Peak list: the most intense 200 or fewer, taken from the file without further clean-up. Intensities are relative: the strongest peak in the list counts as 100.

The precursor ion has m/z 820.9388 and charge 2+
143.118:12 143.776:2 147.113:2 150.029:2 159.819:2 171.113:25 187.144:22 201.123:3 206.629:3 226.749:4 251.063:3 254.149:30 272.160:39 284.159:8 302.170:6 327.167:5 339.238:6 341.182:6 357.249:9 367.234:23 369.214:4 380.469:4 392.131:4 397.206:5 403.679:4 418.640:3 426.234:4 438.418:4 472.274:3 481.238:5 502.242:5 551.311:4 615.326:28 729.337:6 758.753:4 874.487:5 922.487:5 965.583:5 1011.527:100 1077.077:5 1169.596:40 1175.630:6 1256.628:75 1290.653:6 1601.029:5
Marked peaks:
- y10, 1169.60
- y11 +S, 1256.63
- b3 +ITG, 272.16
- b5 +LS, 472.27
- b11, 1175.63
- b3-H2O, 254.15
- b4-H2O, 367.23
- a2, 187.14
- internal GL-CO, 143.12
- internal GL, 171.11
- internal LS, 201.12
- internal LST-H2O, 284.16
- internal LST, 302.17
Sequence: ITGLSTIDFRAGFSR
Assignment confidence: moderate
Alternatives: IGTLSTIDFRAGFSR (very weak)
The peaks leave doubt about the order of one residue pair.
Neutral mass: 1639.863 Da

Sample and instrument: Origin (species): Mus musculus. Experimental condition: material: RNA pull-down eluate from differentiated neuronal cell lysate; extract: desthiobiotinylated RNA affinity purification. For digestion, trypsin was used. The instrument was Q Exactive HF. Fragments with a clear isotope pattern were recalculated as singly charged ions.